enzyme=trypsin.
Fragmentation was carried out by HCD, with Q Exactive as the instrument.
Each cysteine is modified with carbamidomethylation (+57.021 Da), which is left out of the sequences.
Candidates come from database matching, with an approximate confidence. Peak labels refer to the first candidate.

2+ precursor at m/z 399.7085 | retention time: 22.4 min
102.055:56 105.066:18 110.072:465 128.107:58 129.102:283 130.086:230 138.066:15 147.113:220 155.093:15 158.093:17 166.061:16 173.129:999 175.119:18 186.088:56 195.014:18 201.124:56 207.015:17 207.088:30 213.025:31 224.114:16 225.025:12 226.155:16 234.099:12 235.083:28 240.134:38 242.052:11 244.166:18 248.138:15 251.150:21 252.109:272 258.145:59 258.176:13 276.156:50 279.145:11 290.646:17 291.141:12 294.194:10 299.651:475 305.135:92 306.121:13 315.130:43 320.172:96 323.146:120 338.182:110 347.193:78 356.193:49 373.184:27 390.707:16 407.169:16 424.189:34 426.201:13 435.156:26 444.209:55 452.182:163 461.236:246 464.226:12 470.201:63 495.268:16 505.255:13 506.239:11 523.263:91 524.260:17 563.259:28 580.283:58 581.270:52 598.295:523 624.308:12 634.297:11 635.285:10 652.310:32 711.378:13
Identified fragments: 147.113: y1+ +K, 276.156: y2+ +E, 347.193: y3+ +A, 461.236: y4+ +N, 598.295: y5+ +H, 299.651: y5++, 711.378: y6+ +I, 356.193: y6++, 201.124: b2+ +SI, 338.182: b3+ +H, 523.263: b5+ +NA, 652.310: b6+ +E, 129.102: y1-H2O+, 130.086: y1-NH3+, 258.145: y2-H2O+, 444.209: y4-NH3+, 580.283: y5-H2O+, 581.270: y5-NH3+, 290.646: y5-H2O++, 291.141: y5-NH3++, 320.172: b3-H2O+, 505.255: b5-H2O+, 506.239: b5-NH3+, 634.297: b6-H2O+, 635.285: b6-NH3+, 173.129: a2+, 495.268: a5+, 624.308: a6+, 390.707: parent-H2O++, 158.093: int. NA-CO, 186.088: int. NA, 224.114: int. HN-CO, 251.150: int. IH, 252.109: int. HN, 315.130: int. NAE, 323.146: int. HNA, 102.055: immonium E, 110.072: immonium H
Possible peptides:
1) SIHNAEK	firm
Modified residues: none | Formula: C33H55N11O12 | Bond coverage: 6 of 6 | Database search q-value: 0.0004 | Precursor neutral mass: 797.402 Da